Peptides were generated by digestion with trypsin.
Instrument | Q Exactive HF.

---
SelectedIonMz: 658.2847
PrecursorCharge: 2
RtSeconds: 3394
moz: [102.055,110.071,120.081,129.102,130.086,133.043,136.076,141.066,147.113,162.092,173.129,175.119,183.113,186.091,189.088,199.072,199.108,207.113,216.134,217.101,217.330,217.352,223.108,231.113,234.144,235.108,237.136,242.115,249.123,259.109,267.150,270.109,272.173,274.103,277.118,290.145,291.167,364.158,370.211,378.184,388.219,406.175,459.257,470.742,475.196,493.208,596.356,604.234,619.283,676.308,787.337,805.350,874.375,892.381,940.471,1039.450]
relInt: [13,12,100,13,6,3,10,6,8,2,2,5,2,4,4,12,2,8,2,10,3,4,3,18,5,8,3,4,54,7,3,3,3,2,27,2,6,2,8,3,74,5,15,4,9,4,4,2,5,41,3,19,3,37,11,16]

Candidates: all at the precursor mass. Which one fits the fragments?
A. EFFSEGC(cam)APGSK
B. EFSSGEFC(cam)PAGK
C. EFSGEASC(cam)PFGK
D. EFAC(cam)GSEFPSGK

A = EFFSEGC(cam)APGSK.

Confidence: high, 99%
Peak labels:
102.055,a1
120.081,F immonium
129.102,y1-H2O
130.086,y1-NH3
133.043,C(cam) immonium
147.113,y1
207.113,internal FS-CO
216.134,y2-H2O
234.144,y2
235.108,internal FS
242.115,internal PGS
249.123,a2
259.109,b2-H2O
274.103,internal SEG
277.118,b2
291.167,y3
370.211,y4-H2O
388.219,y4
406.175,b3-H2O
459.257,y5
493.208,b4-H2O
619.283,y6
676.308,y7
787.337,y8-H2O
805.350,y8
874.375,y9-H2O
892.381,y9
1039.450,y10